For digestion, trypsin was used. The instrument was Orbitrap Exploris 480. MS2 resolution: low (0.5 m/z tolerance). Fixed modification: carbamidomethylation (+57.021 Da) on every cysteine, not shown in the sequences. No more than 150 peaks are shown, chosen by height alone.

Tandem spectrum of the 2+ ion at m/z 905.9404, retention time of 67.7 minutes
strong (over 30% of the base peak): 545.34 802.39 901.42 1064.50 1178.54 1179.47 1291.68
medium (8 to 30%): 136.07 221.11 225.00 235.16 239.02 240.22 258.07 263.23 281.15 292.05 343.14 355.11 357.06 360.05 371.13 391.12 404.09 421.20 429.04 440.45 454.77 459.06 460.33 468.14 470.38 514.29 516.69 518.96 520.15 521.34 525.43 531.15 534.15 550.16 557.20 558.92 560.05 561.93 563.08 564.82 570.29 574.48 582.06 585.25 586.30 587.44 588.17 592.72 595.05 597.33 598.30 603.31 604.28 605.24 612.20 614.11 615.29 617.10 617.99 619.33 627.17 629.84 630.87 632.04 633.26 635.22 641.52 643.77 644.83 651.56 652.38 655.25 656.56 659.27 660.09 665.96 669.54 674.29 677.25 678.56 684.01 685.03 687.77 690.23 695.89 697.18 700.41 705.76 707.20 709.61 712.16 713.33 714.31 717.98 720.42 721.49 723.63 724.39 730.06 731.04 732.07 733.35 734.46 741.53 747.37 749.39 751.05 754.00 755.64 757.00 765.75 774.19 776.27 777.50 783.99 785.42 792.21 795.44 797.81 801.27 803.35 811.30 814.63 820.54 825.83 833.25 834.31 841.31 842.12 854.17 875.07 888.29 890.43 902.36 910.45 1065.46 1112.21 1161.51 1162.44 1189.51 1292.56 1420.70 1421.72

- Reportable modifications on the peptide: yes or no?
  Negative.

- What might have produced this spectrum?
  VYQELNYVQEGQNAR (prob. 99%)

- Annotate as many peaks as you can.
  136.07 is immonium Y; 235.16 is a2+; 343.14 is y3-NH3+; 391.12 is b3+; 520.15 is b4+; 521.34 is b4+ 13C; 545.34 is y5+; 633.26 is b5+; 674.29 is y6+; 747.37 is b6+; 802.39 is y7+; 803.35 is y7+ 13C; 901.42 is y8+; 902.36 is y8+ 13C; 910.45 is b7+; 1064.50 is y9+; 1065.46 is y9+ 13C; 1161.51 is y10-NH3+; 1162.44 is y10-NH3+ 13C; 1178.54 is y10+; 1179.47 is y10+ 13C; 1291.68 is y11+; 1292.56 is y11+ 13C; 1420.70 is y12+; 1421.72 is y12+ 13C

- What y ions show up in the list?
  y5, y6, y7, y8, y9, y10, y11 and y12.

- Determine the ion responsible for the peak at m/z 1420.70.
  That peak, m/z 1420.70, is y12+: the last 12 residues (ELNYVQEGQNAR), charge 1+.

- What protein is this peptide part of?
  Protein kinase domain-containing protein (A0A3Q7H4E5), residues 296 to 310; number of other genes with the same peptide: 1.

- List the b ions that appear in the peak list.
  b3, b4, b5, b6 and b7.